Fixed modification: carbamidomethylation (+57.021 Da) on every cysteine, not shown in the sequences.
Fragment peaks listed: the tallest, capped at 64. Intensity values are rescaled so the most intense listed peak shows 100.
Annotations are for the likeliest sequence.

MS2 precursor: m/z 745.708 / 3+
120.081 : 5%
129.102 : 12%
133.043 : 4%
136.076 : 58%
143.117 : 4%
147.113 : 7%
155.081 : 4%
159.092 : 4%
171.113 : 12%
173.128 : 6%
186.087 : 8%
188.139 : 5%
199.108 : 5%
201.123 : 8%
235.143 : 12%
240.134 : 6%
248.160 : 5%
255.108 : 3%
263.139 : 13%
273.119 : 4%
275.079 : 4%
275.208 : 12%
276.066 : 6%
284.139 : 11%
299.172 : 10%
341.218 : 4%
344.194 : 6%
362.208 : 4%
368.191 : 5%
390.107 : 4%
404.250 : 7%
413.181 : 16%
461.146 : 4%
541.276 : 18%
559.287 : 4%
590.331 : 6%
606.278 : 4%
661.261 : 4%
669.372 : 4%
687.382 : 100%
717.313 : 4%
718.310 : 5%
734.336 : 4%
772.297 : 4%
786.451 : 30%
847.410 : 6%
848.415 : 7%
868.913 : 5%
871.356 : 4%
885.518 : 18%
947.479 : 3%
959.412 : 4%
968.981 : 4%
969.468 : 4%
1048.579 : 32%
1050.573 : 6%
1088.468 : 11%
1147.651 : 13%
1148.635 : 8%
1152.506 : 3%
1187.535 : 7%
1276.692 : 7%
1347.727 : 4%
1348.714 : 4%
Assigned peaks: 147.11 is y1, 275.21 is y2, 404.25 is y3, 590.33 is y4, 687.38 is y5, 344.19 is y5++, 786.45 is y6, 885.52 is y7, 1048.58 is y8, 1147.65 is y9, 1276.69 is y10, 1347.73 is y11, 868.91 is y14++, 968.98 is y16++, 171.11 is b2, 299.17 is b3, 1088.47 is b10, 1187.54 is b11, 129.10 is y1-H2O, 669.37 is y5-H2O, 368.19 is b4-H2O, 871.36 is b8-NH3, 143.12 is a2, 173.13 is internal SL-CO, 186.09 is internal GQ, 201.12 is internal SL, 235.14 is internal VY-CO, 255.11 is internal GQS-H2O, 263.14 is internal VY, 273.12 is internal GQS, 275.08 is internal CN, 276.07 is internal DC, 284.14 is internal PW, 362.21 is internal VYV, 390.11 is internal DCN, 413.18 is internal PWE, 461.15 is internal DCNA, 541.28 is internal PWEK, 133.04 is imm. C(cam), 136.08 is imm. Y, 159.09 is imm. W
Best hit: LGQSLDCNAEVYVVPWEKK (secure, 99%)
PTMs: only the fixed ones
Elemental formula: C100H155N25O31S
Theoretical neutral mass: 2234.1042 Da
Intensity explained: 82%
Bonds covered: 14 of 18
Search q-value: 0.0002
Protein: Kininogen-1 (KNG1, P01042)
Position in protein: 345-363
Protein's organism: Homo sapiens
Measured neutral mass: 2234.102 Da

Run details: The specimen is from Homo sapiens. Experimental condition: material: serum; clinical group: HLA-conferred type 1 diabetes risk; time: time of delivery. Proteins were cut into peptides with trypsin. Mass spectrometer Q Exactive HF, fragmentation HCD.